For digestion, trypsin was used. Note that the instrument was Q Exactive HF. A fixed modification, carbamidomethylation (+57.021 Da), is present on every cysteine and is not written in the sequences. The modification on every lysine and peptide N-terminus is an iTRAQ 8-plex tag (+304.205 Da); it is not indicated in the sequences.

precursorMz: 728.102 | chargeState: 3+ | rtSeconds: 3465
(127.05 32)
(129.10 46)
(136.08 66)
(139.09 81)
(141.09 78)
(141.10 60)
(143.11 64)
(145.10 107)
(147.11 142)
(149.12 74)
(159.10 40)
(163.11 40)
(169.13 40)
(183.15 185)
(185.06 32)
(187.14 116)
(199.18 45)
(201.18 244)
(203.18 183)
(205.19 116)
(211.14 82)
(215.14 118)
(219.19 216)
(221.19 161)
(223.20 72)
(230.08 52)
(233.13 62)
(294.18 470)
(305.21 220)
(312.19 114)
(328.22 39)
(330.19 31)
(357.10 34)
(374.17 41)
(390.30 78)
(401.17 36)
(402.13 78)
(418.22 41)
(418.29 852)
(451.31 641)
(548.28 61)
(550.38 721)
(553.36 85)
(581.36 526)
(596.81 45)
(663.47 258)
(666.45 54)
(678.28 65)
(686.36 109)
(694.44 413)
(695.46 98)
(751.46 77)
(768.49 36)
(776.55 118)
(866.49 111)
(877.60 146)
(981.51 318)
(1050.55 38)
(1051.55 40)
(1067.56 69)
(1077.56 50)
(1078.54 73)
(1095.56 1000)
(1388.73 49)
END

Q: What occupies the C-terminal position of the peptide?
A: Lysine, symbol K.

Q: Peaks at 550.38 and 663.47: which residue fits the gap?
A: The gap is 113.09, which matches leucine or isoleucine (L/I), residue mass 113.08.

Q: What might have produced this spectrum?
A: IYIGDDNPLTLIVK - near certain, 99%

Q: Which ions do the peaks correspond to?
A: immonium Y (136.08), internal PL-CO (183.15), internal PL (211.14), internal PLT-H2O (294.18), tag ion (305.21), internal PLT (312.19), a1 (390.30), b1 (418.29), y1 (451.31), y2 (550.38), a2 (553.36), b2 (581.36), y3 (663.47), a3 (666.45), b3 (694.44), b4 (751.46), y4 (776.55), b5 (866.49), y5 (877.60), b6 (981.51), a7 (1067.56), b7-NH3 (1078.54), b7 (1095.56), b10-H2O (1388.73)

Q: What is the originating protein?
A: Integrin alpha-V (J7H550), residues 647 to 660; the same sequence is also encoded elsewhere (other genes: 4).

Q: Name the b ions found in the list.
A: b1, b2, b3, b4, b5, b6 and b7.

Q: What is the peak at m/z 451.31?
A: m/z: 451.31 | Ion: y1 | Description: the last residue (K), charge 1+

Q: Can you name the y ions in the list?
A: y1, y2, y3, y4 and y5.